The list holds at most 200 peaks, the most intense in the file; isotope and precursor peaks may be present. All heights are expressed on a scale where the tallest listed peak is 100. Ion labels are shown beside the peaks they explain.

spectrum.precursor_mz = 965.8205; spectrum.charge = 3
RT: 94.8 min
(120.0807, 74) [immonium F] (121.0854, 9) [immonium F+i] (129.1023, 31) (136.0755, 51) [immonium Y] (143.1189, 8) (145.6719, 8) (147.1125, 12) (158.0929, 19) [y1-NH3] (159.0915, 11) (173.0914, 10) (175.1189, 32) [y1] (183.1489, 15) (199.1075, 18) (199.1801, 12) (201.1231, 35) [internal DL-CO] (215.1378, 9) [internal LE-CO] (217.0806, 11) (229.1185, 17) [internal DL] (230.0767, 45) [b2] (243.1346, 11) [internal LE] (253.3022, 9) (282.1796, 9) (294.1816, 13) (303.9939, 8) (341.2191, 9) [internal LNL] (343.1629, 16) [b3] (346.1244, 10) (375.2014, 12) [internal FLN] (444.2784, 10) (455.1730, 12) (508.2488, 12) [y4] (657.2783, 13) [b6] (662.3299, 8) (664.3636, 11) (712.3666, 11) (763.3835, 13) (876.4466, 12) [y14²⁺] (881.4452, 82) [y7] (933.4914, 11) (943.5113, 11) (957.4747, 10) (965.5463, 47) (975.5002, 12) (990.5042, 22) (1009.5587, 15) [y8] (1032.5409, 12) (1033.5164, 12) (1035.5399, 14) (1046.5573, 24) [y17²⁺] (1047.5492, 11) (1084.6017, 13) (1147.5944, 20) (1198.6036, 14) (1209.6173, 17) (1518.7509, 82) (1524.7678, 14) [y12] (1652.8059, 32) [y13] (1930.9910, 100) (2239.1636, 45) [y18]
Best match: [+57.0215]-GDLENAFLNLVQC[+57.0215]IQNKPLYFADR
Match probability: 0.35

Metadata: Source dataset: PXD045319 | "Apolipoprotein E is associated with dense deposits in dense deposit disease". The biological source of the sample is Homo sapiens. Experimental condition: material: laser-microdissected glomeruli (FFPE kidney biopsy). Protein digestion was performed with trypsin.